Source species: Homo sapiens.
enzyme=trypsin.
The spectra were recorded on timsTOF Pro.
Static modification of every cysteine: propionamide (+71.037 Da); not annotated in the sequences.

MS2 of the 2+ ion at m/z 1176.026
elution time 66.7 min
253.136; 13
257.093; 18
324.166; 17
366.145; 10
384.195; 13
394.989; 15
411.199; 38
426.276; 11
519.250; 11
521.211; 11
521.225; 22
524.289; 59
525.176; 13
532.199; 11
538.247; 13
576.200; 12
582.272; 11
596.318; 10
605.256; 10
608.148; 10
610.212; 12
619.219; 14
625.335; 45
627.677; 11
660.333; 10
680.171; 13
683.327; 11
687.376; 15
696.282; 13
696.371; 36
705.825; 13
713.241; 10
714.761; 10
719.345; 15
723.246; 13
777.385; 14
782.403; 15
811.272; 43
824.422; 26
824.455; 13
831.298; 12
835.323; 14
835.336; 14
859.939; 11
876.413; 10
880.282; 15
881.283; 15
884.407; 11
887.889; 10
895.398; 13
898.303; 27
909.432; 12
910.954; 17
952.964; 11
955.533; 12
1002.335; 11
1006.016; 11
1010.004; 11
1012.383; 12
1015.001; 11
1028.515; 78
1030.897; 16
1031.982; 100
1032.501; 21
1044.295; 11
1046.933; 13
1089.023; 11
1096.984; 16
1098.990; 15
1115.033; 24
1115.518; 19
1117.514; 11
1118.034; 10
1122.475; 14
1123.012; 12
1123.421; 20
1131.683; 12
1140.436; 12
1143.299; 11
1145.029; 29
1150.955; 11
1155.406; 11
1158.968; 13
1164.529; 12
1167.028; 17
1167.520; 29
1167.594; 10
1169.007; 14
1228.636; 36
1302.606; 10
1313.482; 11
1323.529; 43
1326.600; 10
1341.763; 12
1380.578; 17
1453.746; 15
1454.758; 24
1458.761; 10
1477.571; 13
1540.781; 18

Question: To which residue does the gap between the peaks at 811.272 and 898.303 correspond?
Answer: That is a gap of 87.031, so it matches serine (S) (residue mass 87.032).

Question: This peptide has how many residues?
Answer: The peptide has 21 residues.

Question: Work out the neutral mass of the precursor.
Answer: 2350.037 Da, obtained as 2 × (m/z − 1.00728).

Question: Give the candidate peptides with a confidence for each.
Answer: CNPYM[Oxidation]DSPQSIGFQATISAPH
Estimated probability: 90%
Other candidates: CNP[Oxidation]YMDSPQSIGFQATISAPH - 10%

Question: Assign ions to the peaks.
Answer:
324.166,y3
411.199,y4
524.289,y5
625.335,y6
696.371,y7
811.272,b6
824.422,y8
880.282,b7-H2O
881.283,b7-NH3
898.303,b7
1028.515,y10
1031.982,y19(2+)
1089.023,y20(2+)
1123.421,b9
1167.028,parent-H2O(2+)
1167.520,parent-NH3(2+)
1228.636,y12
1323.529,b11
1380.578,b12
1453.746,y14
1454.758,y14 iso1
1540.781,y15